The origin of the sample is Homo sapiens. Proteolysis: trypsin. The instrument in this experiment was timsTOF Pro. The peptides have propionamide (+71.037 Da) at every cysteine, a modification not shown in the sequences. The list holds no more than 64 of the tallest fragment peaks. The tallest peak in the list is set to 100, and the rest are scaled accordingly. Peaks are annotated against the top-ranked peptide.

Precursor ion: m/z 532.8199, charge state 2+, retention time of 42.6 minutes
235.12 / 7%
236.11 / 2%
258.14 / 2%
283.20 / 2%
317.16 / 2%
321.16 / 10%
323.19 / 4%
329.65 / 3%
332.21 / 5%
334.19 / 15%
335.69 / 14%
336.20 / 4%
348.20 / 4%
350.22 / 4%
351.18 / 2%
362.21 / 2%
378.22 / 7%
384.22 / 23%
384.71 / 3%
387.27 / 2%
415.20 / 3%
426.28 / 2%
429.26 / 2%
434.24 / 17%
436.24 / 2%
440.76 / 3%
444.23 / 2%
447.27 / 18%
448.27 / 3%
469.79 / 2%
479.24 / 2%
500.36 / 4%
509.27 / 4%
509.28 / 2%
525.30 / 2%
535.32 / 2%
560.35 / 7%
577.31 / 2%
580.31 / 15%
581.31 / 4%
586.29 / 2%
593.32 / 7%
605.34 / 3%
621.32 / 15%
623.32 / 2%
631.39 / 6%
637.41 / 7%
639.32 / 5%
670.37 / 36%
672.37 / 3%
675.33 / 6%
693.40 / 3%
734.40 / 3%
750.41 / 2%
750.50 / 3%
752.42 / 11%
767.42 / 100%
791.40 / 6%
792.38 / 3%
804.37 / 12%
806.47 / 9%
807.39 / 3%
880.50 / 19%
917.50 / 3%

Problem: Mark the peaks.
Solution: 235.12 PH internal; 321.16 y2; 334.19 PHV internal; 335.69 y5²⁺; 348.20 LPH internal; 350.22 HVL internal; 384.22 y6²⁺; 434.24 y3; 440.76 y7²⁺; 447.27 LPHV internal; 621.32 PHVLC internal; 631.39 b6; 670.37 y5; 767.42 y6; 880.50 y7

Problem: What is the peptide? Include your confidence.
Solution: ALLPHVLCK
Estimated probability: 99%
Other possibilities: n/a

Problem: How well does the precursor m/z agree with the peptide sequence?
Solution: That is an error of +3.8 ppm, since the calculated m/z is 532.8179.

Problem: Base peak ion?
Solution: The peak at m/z 767.42 is y6: the last 6 residues (PHVLCK), charge 1+.